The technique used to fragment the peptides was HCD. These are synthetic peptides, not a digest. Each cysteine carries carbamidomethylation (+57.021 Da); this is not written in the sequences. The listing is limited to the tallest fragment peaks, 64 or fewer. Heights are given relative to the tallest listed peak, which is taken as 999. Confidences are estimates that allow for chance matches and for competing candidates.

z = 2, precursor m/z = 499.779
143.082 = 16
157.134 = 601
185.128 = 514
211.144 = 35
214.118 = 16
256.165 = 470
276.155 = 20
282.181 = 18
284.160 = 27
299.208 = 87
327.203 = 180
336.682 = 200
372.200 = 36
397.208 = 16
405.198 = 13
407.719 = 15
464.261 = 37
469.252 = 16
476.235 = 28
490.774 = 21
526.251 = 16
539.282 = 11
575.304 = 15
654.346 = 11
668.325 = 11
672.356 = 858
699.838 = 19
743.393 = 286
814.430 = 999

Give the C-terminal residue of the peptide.
K = lysine.

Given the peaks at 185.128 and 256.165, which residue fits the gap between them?
The distance between the peaks is 71.037, which fits the residue mass of alanine (A), 71.037.

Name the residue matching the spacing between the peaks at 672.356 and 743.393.
The peaks are 71.037 apart, matching alanine (A) with residue mass 71.037.

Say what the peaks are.
  143.082 internal AA
  157.134 a2
  185.128 b2
  256.165 b3
  276.155 y2
  299.208 a4
  327.203 b4
  336.682 y6++
  372.200 y7++
  397.208 internal PVAE
  405.198 y3
  407.719 y8++
  464.261 y9++
  476.235 y4
  490.774 precursor-H2O++
  526.251 internal PVAEE
  575.304 y5
  654.346 y6-H2O
  672.356 y6
  743.393 y7
  814.430 y8

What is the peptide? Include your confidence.
ALAAPVAEEK
Probability: 0.99

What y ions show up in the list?
y2, y3, y4, y5, y6, y7, y8 and y9.